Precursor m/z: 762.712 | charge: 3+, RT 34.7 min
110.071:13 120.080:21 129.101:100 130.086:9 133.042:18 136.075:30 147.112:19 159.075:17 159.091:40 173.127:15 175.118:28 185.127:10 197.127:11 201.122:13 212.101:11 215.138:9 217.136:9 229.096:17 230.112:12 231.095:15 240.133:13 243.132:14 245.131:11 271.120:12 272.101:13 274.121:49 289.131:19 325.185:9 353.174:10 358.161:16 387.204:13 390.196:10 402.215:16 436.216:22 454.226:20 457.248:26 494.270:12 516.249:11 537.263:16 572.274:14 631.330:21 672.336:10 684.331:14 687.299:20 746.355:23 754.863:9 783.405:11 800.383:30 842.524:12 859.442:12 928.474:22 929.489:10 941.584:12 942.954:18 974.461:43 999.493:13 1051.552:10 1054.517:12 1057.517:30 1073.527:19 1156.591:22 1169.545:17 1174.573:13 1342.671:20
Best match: C[Carbamidomethyl]KINEEGIWVEKLDDNPAR
Certainty: 0.99
Next best: none
Molecular formula: C98H156N28O33S | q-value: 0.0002 | Order not shown by the fragments: C1-K2, N4-I8, N16-A18
Assigned peaks: 175.118 y1; 457.248 y4; 572.274 y5; 687.299 y6; 800.383 y7; 928.474 y8; 1057.517 y9; 1156.591 y10; 1342.671 y11; 942.954 y16^2; 999.493 y17^2; 289.131 b2; 402.215 b3; 271.120 b2-H2O; 272.101 b2-NH3; 133.042 a1; 159.091 imm W

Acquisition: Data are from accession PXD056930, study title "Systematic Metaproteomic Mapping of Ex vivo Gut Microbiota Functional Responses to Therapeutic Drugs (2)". The sample: organism: human gut metagenome; material: feces (ex vivo cultured gut microbiota). The digestion used trypsin. Fragment spectra were generated by HCD and measured on Orbitrap Exploris 480.